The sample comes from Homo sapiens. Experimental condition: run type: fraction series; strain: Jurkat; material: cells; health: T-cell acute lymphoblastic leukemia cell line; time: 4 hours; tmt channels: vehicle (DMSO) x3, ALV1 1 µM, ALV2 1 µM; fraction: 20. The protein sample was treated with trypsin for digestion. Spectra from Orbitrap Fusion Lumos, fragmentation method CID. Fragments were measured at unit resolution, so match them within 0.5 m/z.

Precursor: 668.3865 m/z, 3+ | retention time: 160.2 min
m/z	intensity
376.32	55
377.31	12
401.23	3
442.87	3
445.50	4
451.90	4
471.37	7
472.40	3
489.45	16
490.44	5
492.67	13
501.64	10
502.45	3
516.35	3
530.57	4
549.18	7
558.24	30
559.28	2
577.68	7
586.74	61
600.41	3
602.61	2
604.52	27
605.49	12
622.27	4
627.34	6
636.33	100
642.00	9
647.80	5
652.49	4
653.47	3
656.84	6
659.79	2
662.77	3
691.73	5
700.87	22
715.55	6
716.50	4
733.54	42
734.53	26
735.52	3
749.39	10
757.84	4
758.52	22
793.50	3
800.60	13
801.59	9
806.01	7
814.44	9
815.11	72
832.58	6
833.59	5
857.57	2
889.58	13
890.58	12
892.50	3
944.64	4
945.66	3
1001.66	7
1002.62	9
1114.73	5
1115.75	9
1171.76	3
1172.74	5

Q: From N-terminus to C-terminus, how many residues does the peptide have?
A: It has 15 residues.

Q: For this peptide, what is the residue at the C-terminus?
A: K = lysine.

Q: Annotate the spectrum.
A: 376.32 = y1 +K[TMT6plex]; 489.45 = y2 +L; 604.52 = y3 +D; 733.54 = y4 +E; 832.58 = y5 +V; 889.58 = y6 +G; 1002.62 = y7 +L; 602.61 = y10++ +GSG; 800.60 = b5; 857.57 = b6 +G; 944.64 = b7 +S; 1001.66 = b8 +G; 1114.73 = b9 +L; 1171.76 = b10 +G; 586.74 = b10++; 636.33 = b11++ +V; 700.87 = b12++ +E; 501.64 = b8++ or y7++; 558.24 = b9++ or b3; 814.44 = b14++ or y14-H2O++; 377.31 = y1 isotope; 490.44 = y2 isotope; 605.49 = y3 isotope; 734.53 = y4 isotope

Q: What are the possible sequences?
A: [TMT6plex]-QLSLEGSGLGVEDLK[TMT6plex] - 0.99

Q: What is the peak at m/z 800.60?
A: At m/z 800.60 the ion is b5, which denotes the first 5 residues (QLSLE), charge 1+.

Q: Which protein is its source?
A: Synergin gamma (SYNRG, Q9UMZ2), residues 750 to 764.

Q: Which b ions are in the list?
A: b5, b6, b7, b8, b9, b10, b11 and b12.

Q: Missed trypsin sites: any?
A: No.